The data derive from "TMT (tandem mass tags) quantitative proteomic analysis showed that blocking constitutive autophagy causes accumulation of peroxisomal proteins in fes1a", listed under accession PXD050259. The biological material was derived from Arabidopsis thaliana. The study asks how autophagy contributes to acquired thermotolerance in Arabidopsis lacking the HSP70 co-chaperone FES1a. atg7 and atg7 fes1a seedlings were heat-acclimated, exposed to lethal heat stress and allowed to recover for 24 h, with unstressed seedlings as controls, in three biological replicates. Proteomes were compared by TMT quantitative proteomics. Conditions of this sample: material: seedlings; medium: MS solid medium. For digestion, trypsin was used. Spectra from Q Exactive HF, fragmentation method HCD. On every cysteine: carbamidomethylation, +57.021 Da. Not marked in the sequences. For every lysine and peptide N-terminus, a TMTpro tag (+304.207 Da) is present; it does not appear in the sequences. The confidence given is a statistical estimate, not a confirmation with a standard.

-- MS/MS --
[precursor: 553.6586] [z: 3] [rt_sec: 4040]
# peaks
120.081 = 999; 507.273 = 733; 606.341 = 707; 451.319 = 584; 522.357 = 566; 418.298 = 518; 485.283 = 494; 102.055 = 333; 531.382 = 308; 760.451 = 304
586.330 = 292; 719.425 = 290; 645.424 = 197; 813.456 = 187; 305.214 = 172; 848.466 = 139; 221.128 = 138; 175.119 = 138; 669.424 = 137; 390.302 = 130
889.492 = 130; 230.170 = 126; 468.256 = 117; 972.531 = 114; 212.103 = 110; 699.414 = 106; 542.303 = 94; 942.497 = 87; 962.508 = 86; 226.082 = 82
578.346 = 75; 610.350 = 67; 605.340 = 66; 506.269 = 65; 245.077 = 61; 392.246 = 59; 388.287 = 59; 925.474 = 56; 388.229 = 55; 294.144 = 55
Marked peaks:
ion	m/z
Imm-E	102.06
Imm-F	120.08
int DE	245.08
tag ion	305.21
a1	390.30
b1	418.30
y1	451.32
y2	522.36
b2	531.38
b3	645.42
y3	669.42
b4	760.45
b5	889.49
b6-H2O	972.53
Candidate sequences:
1. ILNDETFAK 99%
PTMs: only the fixed ones; Monoisotopic mass: 1657.9536 Da; Intensity explained: 50%; Backbone bonds with an ion: 8 of 8; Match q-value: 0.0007; Taxon: Arabidopsis thaliana; Order not fixed by the main ion series: none
Likely interfering peptide: SDVLENLTPNVR (3+, m/z 554.31): y1 175.12, y3 388.23, y4 485.28, b2 507.27, y5 586.33, b3 606.34, y6 699.41, b4 719.43, y7 813.46, b5 848.47, y8 942.50, b6 962.51